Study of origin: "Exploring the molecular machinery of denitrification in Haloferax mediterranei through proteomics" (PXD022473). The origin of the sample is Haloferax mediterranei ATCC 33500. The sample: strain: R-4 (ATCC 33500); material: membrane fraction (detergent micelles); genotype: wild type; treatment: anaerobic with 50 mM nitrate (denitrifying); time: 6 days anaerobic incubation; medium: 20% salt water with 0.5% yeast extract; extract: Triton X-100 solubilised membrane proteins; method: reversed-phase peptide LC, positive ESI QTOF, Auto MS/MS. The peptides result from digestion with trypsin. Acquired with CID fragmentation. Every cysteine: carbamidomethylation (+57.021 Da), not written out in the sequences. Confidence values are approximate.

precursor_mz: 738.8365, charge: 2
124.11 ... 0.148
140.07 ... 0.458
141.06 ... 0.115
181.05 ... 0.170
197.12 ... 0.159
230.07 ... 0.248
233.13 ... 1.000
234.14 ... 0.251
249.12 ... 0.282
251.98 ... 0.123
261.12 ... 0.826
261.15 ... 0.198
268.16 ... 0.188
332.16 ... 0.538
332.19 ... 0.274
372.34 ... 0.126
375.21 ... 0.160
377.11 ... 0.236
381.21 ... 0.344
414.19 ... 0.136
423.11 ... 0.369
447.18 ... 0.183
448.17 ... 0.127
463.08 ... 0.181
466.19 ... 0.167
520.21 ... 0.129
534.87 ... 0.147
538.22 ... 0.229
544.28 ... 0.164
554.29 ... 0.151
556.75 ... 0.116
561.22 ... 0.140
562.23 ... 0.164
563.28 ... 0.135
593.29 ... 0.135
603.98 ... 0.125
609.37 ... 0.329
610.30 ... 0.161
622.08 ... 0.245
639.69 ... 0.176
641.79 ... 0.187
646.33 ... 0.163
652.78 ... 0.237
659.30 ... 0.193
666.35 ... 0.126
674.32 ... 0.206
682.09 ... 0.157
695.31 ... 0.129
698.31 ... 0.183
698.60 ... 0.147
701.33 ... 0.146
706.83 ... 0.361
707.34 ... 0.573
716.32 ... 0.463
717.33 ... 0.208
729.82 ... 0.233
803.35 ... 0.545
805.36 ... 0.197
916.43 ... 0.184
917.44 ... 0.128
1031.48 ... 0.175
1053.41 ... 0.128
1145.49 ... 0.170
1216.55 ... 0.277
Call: M(+15.99)LADNLSGDYSFK 0.99
PTMs: oxidation on M1; Monoisotopic mass: 1475.6602 Da; Precursor mass error: -1.2 ppm; Cleavages seen: 9 of 12; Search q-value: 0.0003; Measured neutral mass: 1475.658 Da; Order taken from the database: M1-L2, S11-K13
Assigned peaks: 381.21 (y(3) +SFK), 544.28 (y(4) +Y), 659.30 (y(5) +D), 716.32 (y(6) +G), 803.35 (y(7) +S), 916.43 (y(8) +L), 1145.49 (y(10) +DN), 1216.55 (y(11) +A), 261.12 (b(2) +M(+15.99)L), 332.16 (b(3) +A), 447.18 (b(4) +D), 561.22 (b(5) +N), 674.32 (b(6) +L), 698.31 (y(6)-H2O), 233.13 (a(2)), 706.83 (parent-CH4SO 2+), 729.82 (parent-H2O 2+), 414.19 (LADN internal), 707.34 (parent-CH4SO 2+ isotope)